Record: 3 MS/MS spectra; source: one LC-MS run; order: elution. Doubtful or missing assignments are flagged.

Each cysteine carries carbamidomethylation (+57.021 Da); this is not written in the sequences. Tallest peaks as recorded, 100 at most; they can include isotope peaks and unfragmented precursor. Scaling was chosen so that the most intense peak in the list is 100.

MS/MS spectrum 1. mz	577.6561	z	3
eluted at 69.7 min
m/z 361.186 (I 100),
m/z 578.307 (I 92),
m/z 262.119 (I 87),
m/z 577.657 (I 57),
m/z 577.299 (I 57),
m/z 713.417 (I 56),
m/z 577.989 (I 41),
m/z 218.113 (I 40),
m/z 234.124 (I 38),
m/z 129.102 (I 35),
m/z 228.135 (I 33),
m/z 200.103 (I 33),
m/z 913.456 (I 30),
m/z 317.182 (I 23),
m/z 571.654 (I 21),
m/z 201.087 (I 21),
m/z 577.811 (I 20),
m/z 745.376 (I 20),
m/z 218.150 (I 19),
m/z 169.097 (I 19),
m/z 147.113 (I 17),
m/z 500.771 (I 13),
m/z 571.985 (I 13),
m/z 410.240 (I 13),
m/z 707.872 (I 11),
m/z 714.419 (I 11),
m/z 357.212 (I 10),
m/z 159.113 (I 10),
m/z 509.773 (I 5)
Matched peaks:
mz,ion
147.113,y1
218.150,y2
159.113,y3^2
713.417,y7
357.212,y7^2
509.773,b8^2
707.872,b12^2
129.102,y1-H2O
500.771,b8-H2O^2
571.654,p-H2O^3
577.657,p^3
571.985,p-H2O^3 iso1
577.989,p^3 iso1
714.419,y7 iso1
Proposed peptide: EHRKPEQLPLDAVAK
Confidence in the match: high
Formula: C76H127N23O23 | Backbone bonds with an ion: 4 of 14 | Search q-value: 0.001

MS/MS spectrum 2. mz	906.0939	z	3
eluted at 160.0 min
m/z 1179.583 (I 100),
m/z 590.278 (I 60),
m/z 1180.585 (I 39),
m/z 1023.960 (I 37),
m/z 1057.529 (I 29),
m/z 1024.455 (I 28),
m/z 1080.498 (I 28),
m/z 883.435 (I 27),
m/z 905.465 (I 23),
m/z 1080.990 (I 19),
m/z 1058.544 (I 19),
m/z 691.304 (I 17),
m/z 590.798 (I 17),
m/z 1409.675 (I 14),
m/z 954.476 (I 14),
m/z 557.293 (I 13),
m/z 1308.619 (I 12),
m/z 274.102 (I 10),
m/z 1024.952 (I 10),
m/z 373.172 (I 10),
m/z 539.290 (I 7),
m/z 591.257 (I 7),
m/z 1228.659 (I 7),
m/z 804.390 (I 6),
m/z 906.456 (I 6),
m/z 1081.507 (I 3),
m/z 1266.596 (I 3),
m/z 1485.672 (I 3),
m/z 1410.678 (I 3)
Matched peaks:
mz,ion
883.435,y8
954.476,y9
1179.583,y11
1308.619,y12
1409.675,y13
1023.960,y18^2
1080.498,y19^2
1266.596,y23^2
557.293,b6
274.102,internal SGE
373.172,internal SGEV
1024.455,y18^2 iso1
1024.952,y18^2 iso2
1180.585,y11 iso1
1410.678,y13 iso1
Proposed peptide: LASGEVIGCFCLTEPQAGSEAHNLR
Confidence in the match: high
Formula: C114H182N34O39S2 | Backbone bonds with an ion: 8 of 24 | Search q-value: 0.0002

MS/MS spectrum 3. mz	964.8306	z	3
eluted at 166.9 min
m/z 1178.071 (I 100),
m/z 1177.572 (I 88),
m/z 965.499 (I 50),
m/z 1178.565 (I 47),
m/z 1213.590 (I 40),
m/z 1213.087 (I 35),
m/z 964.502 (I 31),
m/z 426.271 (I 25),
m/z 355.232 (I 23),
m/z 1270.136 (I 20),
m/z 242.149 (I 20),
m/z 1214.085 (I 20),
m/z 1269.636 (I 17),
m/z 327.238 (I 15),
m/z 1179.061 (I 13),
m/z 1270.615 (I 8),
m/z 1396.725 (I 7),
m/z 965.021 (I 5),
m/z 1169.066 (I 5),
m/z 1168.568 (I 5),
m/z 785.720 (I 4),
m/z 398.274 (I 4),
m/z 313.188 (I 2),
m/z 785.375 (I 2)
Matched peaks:
mz,ion
1396.725,y12
1177.572,y22^2
1213.087,y23^2
1269.636,y24^2
242.149,b3
355.232,b4
1168.568,y22-H2O^2
327.238,a4
1169.066,y22-H2O^2 iso1
1178.071,y22^2 iso1
1178.565,y22^2 iso2
1179.061,y22^2 iso3
1213.590,y23^2 iso1
1214.085,y23^2 iso2
1270.136,y24^2 iso1
Proposed peptide: IAGLLAPSQTTAGEADHGKDLATWAEIR
Confidence in the match: low

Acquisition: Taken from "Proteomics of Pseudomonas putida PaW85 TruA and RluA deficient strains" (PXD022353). The material is from Pseudomonas putida KT2440. Recorded for this sample: strain: PaW85 (KT2440 isogenic); material: whole cells; genotype: wild type; medium: M9 glucose + casamino acids; time: mid-log phase. The sample was digested using trypsin. The measurements were made on LTQ Orbitrap XL.